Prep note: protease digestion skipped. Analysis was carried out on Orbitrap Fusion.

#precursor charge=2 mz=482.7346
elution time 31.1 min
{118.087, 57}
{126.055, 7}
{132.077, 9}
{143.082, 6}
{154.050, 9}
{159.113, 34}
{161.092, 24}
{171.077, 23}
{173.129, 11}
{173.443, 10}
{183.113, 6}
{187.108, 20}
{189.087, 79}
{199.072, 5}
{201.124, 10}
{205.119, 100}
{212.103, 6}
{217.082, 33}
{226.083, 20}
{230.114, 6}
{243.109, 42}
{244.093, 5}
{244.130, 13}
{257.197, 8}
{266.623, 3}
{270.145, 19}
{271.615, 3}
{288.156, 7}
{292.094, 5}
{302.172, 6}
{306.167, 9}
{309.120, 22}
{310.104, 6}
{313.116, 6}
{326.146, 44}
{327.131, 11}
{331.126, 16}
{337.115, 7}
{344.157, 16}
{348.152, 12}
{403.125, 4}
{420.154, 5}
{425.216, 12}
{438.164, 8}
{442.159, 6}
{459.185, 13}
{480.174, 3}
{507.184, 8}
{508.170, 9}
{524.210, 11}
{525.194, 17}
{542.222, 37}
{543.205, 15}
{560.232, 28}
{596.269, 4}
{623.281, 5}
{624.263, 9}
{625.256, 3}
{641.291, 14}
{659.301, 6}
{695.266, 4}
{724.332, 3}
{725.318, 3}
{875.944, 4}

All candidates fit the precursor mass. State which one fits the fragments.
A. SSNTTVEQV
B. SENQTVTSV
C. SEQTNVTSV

B, SENQTVTSV. For the b and y ions, the match counts are 1 for A, 8 for B and 6 for C.

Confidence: firm
Fragment assignments: 205.119 = y2; 189.087 = a2; 118.087 = y1; 326.146 = internal NQT-H2O; 243.109 = internal NQ; 542.222 = b5-H2O; 217.082 = b2; 560.232 = b5; 226.083 = internal EN-H2O; 187.108 = y2-H2O; 331.126 = b3; 344.157 = internal NQT; 543.205 = b5-NH3; 641.291 = b6-H2O; 459.185 = b4; 173.129 = internal TV-CO; 201.124 = internal TV; 306.167 = y3; 288.156 = y3-H2O; 212.103 = internal QT-H2O; 183.113 = internal TV-H2O; 442.159 = b4-NH3; 659.301 = b6; 313.116 = b3-H2O; 302.172 = internal TVT; 230.114 = internal QT; 199.072 = b2-H2O; 244.093 = internal EN